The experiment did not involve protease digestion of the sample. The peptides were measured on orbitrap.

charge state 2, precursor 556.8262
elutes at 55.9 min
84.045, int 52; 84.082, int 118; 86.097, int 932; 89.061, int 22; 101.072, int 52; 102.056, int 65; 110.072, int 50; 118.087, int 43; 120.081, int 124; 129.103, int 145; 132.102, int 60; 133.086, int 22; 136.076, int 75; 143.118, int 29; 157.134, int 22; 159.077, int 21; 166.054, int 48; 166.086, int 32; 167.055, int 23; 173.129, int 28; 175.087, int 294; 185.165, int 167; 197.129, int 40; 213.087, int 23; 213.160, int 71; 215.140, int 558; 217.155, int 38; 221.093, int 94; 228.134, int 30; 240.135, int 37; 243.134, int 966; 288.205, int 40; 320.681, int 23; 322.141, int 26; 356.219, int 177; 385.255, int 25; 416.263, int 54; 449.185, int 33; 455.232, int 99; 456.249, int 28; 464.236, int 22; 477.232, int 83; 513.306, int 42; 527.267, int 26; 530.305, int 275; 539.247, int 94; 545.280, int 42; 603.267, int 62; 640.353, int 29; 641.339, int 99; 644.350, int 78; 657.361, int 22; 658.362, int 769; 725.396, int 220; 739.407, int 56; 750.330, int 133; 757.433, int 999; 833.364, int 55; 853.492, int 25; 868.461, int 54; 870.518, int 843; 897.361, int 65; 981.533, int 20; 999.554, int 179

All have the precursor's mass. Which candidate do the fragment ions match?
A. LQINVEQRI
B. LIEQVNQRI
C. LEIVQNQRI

Answer C: LEIVQNQRI.

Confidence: secure, 99%
Explained peaks:
imm E-H2O: 84.045
imm L/I: 86.097
imm Q: 101.072
imm E: 102.056
y1: 132.102
internal IV-CO: 185.165
internal IV: 213.160
a2: 215.140
internal VQ: 228.134
b2: 243.134
y2: 288.205
b3: 356.219
y3: 416.263
internal QNQR: 527.267
y4: 530.305
y5-NH3: 641.339
y5: 658.362
y6: 757.433
y7-NH3: 853.492
y7: 870.518
y8: 999.554